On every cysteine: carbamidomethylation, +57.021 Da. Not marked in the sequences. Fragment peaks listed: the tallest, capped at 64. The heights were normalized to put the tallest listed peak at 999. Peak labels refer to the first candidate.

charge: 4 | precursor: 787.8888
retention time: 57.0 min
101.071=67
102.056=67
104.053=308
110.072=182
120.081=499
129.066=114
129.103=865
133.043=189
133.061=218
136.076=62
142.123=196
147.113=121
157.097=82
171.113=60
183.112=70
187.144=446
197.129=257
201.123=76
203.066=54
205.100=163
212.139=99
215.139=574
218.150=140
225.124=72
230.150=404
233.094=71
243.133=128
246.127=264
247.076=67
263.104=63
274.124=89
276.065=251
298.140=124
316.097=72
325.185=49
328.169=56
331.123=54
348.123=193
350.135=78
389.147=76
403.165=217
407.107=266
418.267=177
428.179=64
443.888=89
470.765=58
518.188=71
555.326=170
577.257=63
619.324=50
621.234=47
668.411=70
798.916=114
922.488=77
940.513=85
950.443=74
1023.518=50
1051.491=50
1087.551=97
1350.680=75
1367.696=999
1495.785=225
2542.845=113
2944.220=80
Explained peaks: 147.113 (y1), 218.150 (y2), 418.267 (y4), 555.326 (y5), 668.411 (y6), 940.513 (y9), 470.765 (y9^2+), 1367.696 (y14), 1495.785 (y15), 798.916 (y16^2+), 215.139 (b2), 621.234 (b5), 129.103 (y1-H2O), 201.123 (y2-NH3), 197.129 (b2-H2O), 328.169 (b3-H2O), 187.144 (a2), 101.071 (internal GA-CO), 129.066 (internal GA), 171.113 (internal LG), 203.066 (internal SD), 205.100 (internal TM-CO), 212.139 (internal TK-H2O), 225.124 (internal LE-H2O), 230.150 (internal TK), 233.094 (internal TM), 243.133 (internal LE), 246.127 (internal CL-CO), 247.076 (internal MD), 263.104 (internal DF), 274.124 (internal CL), 276.065 (internal DC), 331.123 (internal GASD), 348.123 (internal TMD), 350.135 (internal SDF), 389.147 (internal DCL), 403.165 (internal CLE), 407.107 (internal MDC), 428.179 (internal PSGAD), 102.056 (imm. E), 104.053 (imm. M), 110.072 (imm. H), 120.081 (imm. F), 133.043 (imm. C(cam))
Hits: {"ITMDCLELGASDFVTKPSGADSANLHTVAK": "probable, 90%"}
Modifications: only the fixed ones
Theoretical neutral mass: 3147.5217 Da
Explained intensity: 83%
Protein: Protein-glutamate methylesterase/protein-glutamine glutaminase (cheB, A0A0B7GRT4)
Protein positions: 93-122
Precursor neutral mass: 3147.526 Da

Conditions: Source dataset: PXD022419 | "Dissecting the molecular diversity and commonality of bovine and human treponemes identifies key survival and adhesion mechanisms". Digestion of the proteins employed trypsin. MS/MS acquired on Q Exactive.